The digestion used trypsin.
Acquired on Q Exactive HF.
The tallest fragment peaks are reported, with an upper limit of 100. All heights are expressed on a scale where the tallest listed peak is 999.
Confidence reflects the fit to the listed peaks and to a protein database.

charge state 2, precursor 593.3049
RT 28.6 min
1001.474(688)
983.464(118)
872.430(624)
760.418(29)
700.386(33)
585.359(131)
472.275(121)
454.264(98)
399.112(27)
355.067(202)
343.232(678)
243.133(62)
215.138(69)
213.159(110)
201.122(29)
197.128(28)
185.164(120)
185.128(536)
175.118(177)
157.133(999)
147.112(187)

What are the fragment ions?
{"147.112": "y1 +K", "343.232": "y3 +PV", "472.275": "y4 +E", "585.359": "y5 +I", "700.386": "y6 +D", "872.430": "y8 +GD", "1001.474": "y9 +E", "185.128": "b2 +AL", "454.264": "y4-H2O", "983.464": "y9-H2O", "157.133": "a2", "197.128": "internal PV", "215.138": "internal LE-CO", "243.133": "internal LE"}

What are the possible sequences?
ALEGDDIEPVK
Est. probability: 99%

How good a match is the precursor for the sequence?
The expected m/z is 593.3035, making the error +2.3 ppm.

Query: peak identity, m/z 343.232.
m/z 343.232 is identified as y3, representing the last 3 residues (PVK), charge 1+.

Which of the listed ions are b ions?
b2.

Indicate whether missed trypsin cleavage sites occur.
Zero.